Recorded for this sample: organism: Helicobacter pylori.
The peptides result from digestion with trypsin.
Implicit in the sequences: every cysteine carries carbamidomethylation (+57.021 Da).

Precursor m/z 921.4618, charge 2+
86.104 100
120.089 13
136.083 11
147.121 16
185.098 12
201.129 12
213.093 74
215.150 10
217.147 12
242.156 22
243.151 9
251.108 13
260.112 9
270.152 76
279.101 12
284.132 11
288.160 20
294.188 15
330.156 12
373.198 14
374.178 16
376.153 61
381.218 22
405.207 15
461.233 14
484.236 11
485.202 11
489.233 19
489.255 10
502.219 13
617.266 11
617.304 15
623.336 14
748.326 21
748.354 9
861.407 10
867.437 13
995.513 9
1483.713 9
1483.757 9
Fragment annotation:
- 381.218: y3 +SFK
- 623.336: y5 +EL
- 995.513: y8 +QMI
- 1483.757: y12
- 288.160: b3 +SSI
- 489.255: y8-18^2
Leading candidate: SSIAPDYLQMIELSFK, probability 90%
Mods: none
Formula: C84H132N18O26S
Calculated mass: 1840.9281 Da
Precursor error: -10.3 ppm
Explained intensity: 11%
Bonds covered: 5 of 15
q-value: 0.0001
From protein: Chaperone protein DnaJ (dnaJ, Q9ZJQ2)
Residues: 110-125
Organism: Helicobacter pylori
Measured neutral mass: 1840.909 Da
Order not fixed by the main ion series: S1-I3, P5-L8, Q9-I11, E12-L13, S14-K16